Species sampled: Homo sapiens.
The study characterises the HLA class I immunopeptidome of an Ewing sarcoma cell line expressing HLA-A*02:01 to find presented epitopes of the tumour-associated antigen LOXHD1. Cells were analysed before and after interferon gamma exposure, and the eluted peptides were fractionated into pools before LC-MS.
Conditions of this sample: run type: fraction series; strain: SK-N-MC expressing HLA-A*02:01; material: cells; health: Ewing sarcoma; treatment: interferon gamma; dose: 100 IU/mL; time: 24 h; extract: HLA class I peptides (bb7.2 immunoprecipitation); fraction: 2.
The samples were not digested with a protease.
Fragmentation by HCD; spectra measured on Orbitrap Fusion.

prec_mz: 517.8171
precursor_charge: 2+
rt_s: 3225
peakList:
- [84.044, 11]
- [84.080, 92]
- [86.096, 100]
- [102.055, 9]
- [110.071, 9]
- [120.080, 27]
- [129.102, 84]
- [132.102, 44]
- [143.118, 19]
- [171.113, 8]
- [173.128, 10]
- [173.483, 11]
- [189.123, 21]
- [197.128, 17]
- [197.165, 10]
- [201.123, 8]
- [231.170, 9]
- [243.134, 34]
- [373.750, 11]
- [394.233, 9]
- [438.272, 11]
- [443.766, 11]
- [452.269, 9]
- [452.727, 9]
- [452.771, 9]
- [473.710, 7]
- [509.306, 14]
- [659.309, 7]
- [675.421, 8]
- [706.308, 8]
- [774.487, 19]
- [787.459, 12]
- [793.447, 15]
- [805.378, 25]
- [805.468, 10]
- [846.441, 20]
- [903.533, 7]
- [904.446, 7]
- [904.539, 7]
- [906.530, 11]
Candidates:
* KLSKAFVEL	0.98
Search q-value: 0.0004 | Protein: Phosphoacetylglucosamine mutase (PGM3, O95394) | Residues: 186-194 | Stretches of unproven order: S3-F6
Explained peaks: y1+ (132.10), y7+ (793.45), y8+ (906.53), b6+ (675.42), b7+ (774.49), b8+ (903.53), b8++ (452.27), y2-H2O+ (243.13), precursor-NH3++ (509.31), E-H2O immonium (84.04), K-NH3 immonium (84.08), L/I immonium (86.10), E immonium (102.06), F immonium (120.08), b8++ M+1 (452.77), b8+ M+1 (904.54)